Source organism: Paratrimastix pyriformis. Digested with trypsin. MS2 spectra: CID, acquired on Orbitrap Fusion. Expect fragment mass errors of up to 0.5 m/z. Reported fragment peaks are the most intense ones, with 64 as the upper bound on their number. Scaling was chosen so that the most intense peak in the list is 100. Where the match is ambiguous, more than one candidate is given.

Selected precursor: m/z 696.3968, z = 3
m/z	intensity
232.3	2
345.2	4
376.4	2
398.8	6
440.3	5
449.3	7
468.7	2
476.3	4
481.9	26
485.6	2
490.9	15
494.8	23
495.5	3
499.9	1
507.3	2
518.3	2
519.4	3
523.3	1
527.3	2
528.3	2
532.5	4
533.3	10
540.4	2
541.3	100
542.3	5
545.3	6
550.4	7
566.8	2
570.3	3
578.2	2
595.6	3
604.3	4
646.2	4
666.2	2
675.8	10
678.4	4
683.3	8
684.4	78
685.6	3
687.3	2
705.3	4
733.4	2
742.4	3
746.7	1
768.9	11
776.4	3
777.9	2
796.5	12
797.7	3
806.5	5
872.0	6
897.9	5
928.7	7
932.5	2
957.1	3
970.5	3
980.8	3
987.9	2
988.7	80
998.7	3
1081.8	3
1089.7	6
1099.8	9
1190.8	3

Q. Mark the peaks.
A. {"345.2": "y3", "476.3": "y4", "533.3": "y5", "604.3": "y6", "705.3": "y7", "776.4": "y8", "988.7": "y10", "494.8": "y10²⁺", "1089.7": "y11", "545.3": "y11²⁺", "1190.8": "y12", "796.5": "b5", "897.9": "b6", "998.7": "b7", "1099.8": "b8", "806.5": "b14²⁺", "928.7": "b16²⁺", "957.1": "b17²⁺", "440.3": "b2-NH3", "980.8": "b7-H2O", "1081.8": "b8-H2O", "768.9": "b13-H2O²⁺", "683.3": "b4 or b11-H2O²⁺"}

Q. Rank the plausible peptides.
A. (+229.16)-NLLLITTTPDATAGMLGR
Confidence in the match: 0.99

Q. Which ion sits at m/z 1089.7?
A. The identity of the m/z 1089.7 peak is y11: the last 11 residues (TPDATAGMLGR), charge 1+.

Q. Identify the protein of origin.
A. E3 ubiquitin-protein ligase (PAPYR_3188, A0ABQ8UN07), residues 2499 to 2516.

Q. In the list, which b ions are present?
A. b5, b6, b7, b8, b14, b16 and b17.